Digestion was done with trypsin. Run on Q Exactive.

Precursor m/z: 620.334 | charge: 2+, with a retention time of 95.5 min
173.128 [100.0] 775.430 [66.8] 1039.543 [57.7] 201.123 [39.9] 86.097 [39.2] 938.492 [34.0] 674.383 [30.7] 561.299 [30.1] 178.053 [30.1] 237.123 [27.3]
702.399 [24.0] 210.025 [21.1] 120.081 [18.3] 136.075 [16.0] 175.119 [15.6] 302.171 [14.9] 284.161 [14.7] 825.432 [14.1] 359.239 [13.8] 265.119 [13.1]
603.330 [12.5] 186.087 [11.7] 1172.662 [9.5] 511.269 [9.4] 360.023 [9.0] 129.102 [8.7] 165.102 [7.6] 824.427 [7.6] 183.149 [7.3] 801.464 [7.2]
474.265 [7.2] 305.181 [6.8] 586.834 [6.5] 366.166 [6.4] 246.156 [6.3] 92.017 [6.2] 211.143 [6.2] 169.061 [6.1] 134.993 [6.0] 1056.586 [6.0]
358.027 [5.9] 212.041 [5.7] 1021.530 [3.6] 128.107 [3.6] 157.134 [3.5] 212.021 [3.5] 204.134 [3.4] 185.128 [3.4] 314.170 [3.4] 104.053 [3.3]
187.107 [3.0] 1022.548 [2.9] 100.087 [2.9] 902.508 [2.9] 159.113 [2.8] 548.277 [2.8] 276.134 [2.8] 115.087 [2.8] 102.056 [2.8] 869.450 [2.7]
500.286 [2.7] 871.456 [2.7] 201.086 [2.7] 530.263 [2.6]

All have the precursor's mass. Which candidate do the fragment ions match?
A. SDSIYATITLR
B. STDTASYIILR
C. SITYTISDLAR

(C)

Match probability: 0.99
Labelled peaks: 86.097 (imm. L/I), 136.075 (imm. Y), 157.134 (internal-LA-CO), 173.128 (a2), 175.119 (y1), 185.128 (internal-LA), 201.123 (b2), 237.123 (internal-TY-CO), 246.156 (y2), 265.119 (internal-TY), 284.161 (b3-H2O), 302.171 (b3), 359.239 (y3), 366.166 (internal-TYT), 474.265 (y4), 511.269 (y9-H2O 2+), 561.299 (y5), 674.383 (y6), 775.430 (y7), 938.492 (y8), 1021.530 (y9-H2O), 1039.543 (y9)